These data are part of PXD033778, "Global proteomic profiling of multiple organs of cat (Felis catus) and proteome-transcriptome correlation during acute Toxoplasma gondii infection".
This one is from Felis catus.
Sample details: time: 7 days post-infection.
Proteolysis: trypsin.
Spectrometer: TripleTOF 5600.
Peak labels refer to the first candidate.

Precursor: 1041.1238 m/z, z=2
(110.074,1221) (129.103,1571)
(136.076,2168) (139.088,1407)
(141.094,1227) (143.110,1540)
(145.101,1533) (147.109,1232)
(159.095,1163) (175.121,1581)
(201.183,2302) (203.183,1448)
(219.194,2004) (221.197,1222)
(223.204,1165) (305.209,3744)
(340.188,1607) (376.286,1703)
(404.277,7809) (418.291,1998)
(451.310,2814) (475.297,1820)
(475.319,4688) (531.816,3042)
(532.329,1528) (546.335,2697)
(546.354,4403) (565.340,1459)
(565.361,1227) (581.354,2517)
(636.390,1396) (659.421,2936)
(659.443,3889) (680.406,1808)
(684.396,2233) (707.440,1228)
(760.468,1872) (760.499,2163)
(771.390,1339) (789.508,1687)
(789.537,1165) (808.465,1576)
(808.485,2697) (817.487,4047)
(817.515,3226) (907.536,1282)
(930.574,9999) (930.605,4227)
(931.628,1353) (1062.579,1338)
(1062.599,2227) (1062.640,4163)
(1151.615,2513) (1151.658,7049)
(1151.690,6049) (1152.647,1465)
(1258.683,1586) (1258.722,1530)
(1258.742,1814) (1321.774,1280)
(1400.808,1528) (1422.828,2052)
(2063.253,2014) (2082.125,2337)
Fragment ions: 451.310 y1 +K(itraq8), 565.361 y2 +N, 636.390 y3 +A, 707.440 y4 +A, 808.485 y5 +T, 907.536 y6 +V, 1151.658 y8 +PF, 1321.774 y10 +GL, 1422.828 y11 +T, 404.277 b1 +(itraq8)-V, 475.319 b2 +A, 546.354 b3 +A, 659.443 b4 +L, 760.499 b5 +T, 817.515 b6 +G, 930.605 b7 +L, 376.286 a1
Interpretation: (itraq8)-VAALTGLPFVTAANK(itraq8) - 99%
Explained intensity: 34%
Cleavages seen: 13 of 14
Precursor neutral mass: 2080.233 Da
Order not shown by the fragments: P8-F9